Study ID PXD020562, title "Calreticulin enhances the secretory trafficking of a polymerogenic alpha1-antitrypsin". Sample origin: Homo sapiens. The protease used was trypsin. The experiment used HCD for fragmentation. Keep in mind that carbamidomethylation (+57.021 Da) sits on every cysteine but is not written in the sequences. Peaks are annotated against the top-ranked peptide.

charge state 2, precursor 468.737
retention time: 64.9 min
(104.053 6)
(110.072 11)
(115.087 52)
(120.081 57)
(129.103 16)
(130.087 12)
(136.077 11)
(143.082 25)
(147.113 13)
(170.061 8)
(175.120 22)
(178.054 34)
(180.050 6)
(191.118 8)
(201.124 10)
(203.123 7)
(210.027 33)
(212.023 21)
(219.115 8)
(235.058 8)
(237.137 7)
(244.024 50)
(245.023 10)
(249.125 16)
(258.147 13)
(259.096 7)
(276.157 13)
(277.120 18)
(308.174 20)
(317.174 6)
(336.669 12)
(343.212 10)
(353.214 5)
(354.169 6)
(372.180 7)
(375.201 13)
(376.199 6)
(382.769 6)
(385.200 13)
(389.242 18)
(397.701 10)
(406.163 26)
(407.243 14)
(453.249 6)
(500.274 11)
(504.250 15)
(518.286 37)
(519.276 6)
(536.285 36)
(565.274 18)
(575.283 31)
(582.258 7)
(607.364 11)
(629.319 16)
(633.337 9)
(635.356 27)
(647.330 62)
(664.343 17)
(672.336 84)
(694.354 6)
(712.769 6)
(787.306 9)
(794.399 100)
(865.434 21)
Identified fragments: {"794.40": "y(6)", "647.33": "y(5)", "120.08": "immonium F", "115.09": "a(2)", "518.29": "y(4)", "406.16": "int FEE", "143.08": "b(2)", "865.43": "y(7)", "389.24": "y(3)", "629.32": "y(5)-H2O", "129.10": "y(1)-H2O", "147.11": "y(1)", "276.16": "y(2)", "258.15": "y(2)-H2O", "130.09": "y(1)-NH3", "500.27": "y(4)-H2O", "397.70": "y(6)++", "372.18": "int EEL", "354.17": "int EEL-H2O"}
Top candidate: AAFEELEK
Chance of being right: 99%
Mods: none; Elemental formula: C42H65N9O15; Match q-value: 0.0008; Protein match: Golgin subfamily A member 4 (GOLGA4, Q13439); Taxon: Homo sapiens; Stretches of unproven order: none
Apparently also in the isolation window: GIHVEVPPAEAER, 3+, precursor 468.58. Ions: y(1) 175.12, b(3) 308.17, y(3) 375.20, b(4) 407.24, b(5) 536.29, y(5) 575.28, b(6) 635.36, y(6) 672.34